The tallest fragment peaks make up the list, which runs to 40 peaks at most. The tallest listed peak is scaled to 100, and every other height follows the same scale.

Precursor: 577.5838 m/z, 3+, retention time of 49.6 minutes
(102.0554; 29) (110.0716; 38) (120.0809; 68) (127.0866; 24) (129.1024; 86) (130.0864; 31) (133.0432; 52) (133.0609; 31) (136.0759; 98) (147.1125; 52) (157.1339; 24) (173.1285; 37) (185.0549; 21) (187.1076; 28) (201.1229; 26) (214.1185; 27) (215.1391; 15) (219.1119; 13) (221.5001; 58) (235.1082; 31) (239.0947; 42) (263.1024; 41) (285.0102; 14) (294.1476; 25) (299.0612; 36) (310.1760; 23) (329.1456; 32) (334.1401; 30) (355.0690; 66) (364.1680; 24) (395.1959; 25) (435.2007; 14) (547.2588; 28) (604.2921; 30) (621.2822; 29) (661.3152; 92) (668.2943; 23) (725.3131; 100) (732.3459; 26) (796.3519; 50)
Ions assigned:
y(1)+ +K 147.1125
y(2)+ +M(+15.99) 294.1476
y(3)+ +T 395.1959
y(6)+ +GSE 668.2943
y(7)+ +G 725.3131
y(8)+ +A 796.3519
b(3)+ +GGV 214.1185
b(4)+ +D 329.1456
y(1)-H2O+ 129.1024
y(1)-NH3+ 130.0864
y(6)-CH4SO+ 604.2921
y(7)-CH4SO+ 661.3152
internal-DFA 334.1401
immonium E 102.0554
immonium F 120.0809
immonium C(cam) 133.0432
Leading candidate: GGVDFALDC(+57.02)AGGSETM(+15.99)K
Conf.: 0.99
Mods: carbamidomethylation on C9 and oxidation on M16
Calculated mass: 1729.7287 Da
Precursor error: +0.5 ppm
Backbone bonds with an ion: 8 of 16
Protein: All-trans-retinol dehydrogenase [NAD(+)] ADH4 (ADH4, P08319)
Residues: 266-282
Organism: Homo sapiens
Neutral mass: 1729.730 Da
Order taken from the database: G1-V3, F5-C9, G12-E14

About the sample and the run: Sampled organism(s): Homo sapiens. Experimental condition: material: liver tissue; method: LC-MS/MS, Q Exactive HF. The proteins underwent trypsin digestion. Frag. method: HCD.